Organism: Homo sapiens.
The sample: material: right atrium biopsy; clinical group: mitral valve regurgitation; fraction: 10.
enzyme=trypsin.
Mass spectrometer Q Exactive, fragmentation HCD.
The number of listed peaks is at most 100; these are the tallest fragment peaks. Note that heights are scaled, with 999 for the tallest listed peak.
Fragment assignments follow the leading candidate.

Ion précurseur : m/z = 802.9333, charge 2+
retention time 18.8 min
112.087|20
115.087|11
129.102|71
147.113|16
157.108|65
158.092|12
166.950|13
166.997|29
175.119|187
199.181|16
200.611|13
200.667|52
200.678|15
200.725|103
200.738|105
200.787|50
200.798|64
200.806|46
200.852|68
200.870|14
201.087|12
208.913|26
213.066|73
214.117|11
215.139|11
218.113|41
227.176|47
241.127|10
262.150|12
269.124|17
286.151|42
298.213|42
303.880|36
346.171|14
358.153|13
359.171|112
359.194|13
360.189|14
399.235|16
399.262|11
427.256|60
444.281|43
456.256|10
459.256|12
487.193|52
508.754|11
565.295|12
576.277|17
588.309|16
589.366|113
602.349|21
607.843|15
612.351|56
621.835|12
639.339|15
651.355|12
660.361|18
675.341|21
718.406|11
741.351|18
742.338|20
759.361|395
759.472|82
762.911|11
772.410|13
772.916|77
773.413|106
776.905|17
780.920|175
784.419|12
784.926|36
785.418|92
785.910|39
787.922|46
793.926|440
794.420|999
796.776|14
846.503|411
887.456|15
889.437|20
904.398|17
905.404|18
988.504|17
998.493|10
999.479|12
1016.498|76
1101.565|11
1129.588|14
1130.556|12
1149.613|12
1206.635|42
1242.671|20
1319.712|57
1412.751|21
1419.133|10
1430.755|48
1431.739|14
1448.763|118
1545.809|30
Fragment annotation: 175.119 = y1, 262.150 = y2, 589.366 = y5, 718.406 = y6, 846.503 = y7, 1149.613 = y10, 1206.635 = y11, 1319.712 = y12, 660.361 = y12++, 1448.763 = y13, 286.151 = b2, 399.235 = b3, 456.256 = b4, 759.361 = b7, 887.456 = b8, 1016.498 = b9, 508.754 = b9++, 1129.588 = b10, 565.295 = b10++, 1242.671 = b11, 621.835 = b11++, 1430.755 = b13, 157.108 = y1-H2O, 158.092 = y1-NH3, 346.171 = y3-NH3, 459.256 = y4-NH3, 651.355 = y12-H2O++, 1431.739 = y13-NH3, 269.124 = b2-NH3, 741.351 = b7-H2O, 742.338 = b7-NH3, 998.493 = b9-H2O, 999.479 = b9-NH3, 1412.751 = b13-H2O, 988.504 = a9, 793.926 = precursor-H2O++, 794.420 = precursor-NH3++, 199.181 = internal-IL-CO, 215.139 = internal-LT, 227.176 = internal-IL, 359.194 = internal-IGTS, 112.087 = imm. R-NH3
First choice: REIGTSDKEILTSR, probability 99%
Modified residues: none
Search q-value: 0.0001
Neutral mass: 1603.852 Da